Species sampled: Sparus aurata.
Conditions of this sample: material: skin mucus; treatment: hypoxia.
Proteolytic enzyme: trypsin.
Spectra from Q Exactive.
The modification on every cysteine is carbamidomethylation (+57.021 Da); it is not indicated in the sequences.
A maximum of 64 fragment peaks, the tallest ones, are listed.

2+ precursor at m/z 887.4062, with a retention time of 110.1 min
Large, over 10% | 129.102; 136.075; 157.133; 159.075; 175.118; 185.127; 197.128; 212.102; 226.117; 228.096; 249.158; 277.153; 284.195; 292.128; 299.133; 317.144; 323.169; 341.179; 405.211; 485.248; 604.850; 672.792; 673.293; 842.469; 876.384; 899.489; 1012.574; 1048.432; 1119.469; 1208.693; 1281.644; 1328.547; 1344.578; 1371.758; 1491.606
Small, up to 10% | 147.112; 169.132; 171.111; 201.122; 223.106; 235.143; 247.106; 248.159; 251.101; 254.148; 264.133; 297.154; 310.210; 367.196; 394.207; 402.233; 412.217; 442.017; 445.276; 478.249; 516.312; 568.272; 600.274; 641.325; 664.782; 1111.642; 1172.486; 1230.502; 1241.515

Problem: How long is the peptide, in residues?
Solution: Residue count: 16.

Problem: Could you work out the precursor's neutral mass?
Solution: From (m/z − 1.00728) × 2 we get 1772.798 Da.

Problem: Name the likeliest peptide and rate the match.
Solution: {"ASASLPQAGDEFDFYR": "99%"}

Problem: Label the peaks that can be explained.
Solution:
175.12	y1
485.25	y3
600.27	y4
876.38	y6
1048.43	y8
1119.47	y9
1344.58	y11
672.79	y11 2+
159.08	b2
317.14	b4
1230.50	y10-NH3
212.10	b3-H2O
299.13	b4-H2O
412.22	b5-H2O
297.15	internal-PQA
136.08	Imm-Y
673.29	y11 2+ iso1

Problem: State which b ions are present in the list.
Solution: b2 and b4.